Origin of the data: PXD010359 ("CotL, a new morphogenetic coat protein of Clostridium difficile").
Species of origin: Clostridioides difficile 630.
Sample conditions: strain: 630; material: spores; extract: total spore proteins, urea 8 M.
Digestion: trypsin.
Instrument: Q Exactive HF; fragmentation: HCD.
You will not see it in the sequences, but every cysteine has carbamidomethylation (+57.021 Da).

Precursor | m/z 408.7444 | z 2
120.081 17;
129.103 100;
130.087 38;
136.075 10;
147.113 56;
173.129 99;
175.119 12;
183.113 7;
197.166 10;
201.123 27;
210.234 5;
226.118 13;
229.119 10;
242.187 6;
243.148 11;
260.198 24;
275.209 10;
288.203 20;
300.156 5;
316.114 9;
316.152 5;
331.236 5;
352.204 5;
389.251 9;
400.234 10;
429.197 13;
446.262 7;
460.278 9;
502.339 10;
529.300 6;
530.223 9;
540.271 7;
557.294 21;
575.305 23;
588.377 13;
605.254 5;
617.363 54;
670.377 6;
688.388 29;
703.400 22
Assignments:
m/z 147.113: y1
m/z 260.198: y2
m/z 446.262: y4
m/z 575.305: y5
m/z 688.388: y6
m/z 242.187: b2
m/z 557.294: b5
m/z 670.377: b6
m/z 129.103: y1-H2O
m/z 130.087: y1-NH3
m/z 540.271: b5-NH3
m/z 529.300: a5
m/z 400.234: precursor-NH3++
m/z 300.156: int LEG
m/z 316.114: int EGE
m/z 429.197: int LEGE
Leading candidate: KLEGEIK
ID confidence: 95%
Modified residues: none; Molecular formula: C36H65N9O12; Organism: Clostridioides difficile; Measured neutral mass: 815.474 Da; Order not fixed by the main ion series: G4-E5